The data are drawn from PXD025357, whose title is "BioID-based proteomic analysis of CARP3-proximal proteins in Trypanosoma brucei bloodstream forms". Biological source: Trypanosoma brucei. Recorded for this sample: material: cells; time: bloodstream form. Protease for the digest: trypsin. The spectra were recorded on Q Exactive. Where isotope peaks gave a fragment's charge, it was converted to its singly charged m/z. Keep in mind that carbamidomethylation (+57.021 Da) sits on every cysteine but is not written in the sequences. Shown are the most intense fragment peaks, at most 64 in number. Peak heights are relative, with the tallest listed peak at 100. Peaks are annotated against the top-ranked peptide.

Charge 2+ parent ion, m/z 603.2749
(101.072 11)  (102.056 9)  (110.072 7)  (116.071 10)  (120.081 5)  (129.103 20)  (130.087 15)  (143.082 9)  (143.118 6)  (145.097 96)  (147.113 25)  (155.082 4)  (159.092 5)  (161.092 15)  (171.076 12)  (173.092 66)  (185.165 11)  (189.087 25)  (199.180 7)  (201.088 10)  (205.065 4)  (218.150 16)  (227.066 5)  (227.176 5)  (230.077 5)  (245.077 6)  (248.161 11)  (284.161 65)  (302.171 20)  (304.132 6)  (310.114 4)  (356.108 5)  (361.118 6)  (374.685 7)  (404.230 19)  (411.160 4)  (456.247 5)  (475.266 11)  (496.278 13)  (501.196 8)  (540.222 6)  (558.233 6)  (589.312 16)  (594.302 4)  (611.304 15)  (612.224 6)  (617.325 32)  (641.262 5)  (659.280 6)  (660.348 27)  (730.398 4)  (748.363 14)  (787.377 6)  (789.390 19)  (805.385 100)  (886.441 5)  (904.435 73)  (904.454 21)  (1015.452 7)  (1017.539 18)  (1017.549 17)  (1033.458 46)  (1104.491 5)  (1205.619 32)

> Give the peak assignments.
  147.113 y1 +K
  218.150 y2 +A
  404.230 y3 +W
  475.266 y4 +A
  589.312 y5 +N
  660.348 y6 +A
  789.390 y7 +E
  1033.458 y9 +ED
  1104.491 y10 +A
  173.092 b2 +TA
  129.103 y1-H2O
  130.087 y1-NH3
  1015.452 y9-H2O
  155.082 b2-H2O
  145.097 a2
  102.056 imm E
  159.092 imm W

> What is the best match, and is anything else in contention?
1. TAEDEANAWAK	0.99

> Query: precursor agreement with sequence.
m/z calculated: 603.2753. Resulting error: -0.6 ppm.